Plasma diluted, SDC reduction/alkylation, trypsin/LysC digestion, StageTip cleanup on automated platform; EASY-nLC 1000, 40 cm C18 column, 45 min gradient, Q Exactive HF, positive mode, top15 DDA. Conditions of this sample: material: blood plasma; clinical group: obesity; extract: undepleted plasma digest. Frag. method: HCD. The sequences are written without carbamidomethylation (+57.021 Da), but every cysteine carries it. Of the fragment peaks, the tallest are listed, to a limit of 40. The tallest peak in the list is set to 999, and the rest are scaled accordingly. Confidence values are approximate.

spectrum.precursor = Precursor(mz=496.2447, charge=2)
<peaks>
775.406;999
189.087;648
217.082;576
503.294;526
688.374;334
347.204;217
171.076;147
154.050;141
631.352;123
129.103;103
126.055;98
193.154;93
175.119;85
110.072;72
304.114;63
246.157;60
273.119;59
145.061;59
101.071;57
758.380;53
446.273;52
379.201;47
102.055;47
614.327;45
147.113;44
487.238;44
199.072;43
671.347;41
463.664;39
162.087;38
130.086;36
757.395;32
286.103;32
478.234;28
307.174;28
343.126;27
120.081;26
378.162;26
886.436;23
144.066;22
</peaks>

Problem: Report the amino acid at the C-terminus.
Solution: Arginine, written R.

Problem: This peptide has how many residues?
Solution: The peptide has 10 residues.

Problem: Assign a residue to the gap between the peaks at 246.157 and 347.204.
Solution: Observed difference: 101.047. Matching residue: threonine (T). Residue mass: 101.048.

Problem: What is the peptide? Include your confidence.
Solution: SESGQGVTAR
P(correct): 0.99

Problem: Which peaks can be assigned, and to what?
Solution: immonium Q 101.071, immonium E 102.055, internal-SG 145.061, y1 175.119, a2 189.087, b2-H2O 199.072, b2 217.082, y2 246.157, internal-SGQ 273.119, b3-H2O 286.103, b3 304.114, y6-H2O^2 307.174, b4-H2O 343.126, y3 347.204, y8-H2O^2 379.201, y4 446.273, prec-H2O^2 487.238, y5 503.294, y6-NH3 614.327, y6 631.352, y7-NH3 671.347, y7 688.374, y8-H2O 757.395, y8-NH3 758.380, y8 775.406, y9-H2O 886.436

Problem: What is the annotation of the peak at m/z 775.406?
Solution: m/z 775.406 is labelled y8, which refers to the last 8 residues (SGQGVTAR), charge 1+.

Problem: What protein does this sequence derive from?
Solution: Immunoglobulin heavy constant alpha 1 (IGHA1, P01876), residues 42 to 51.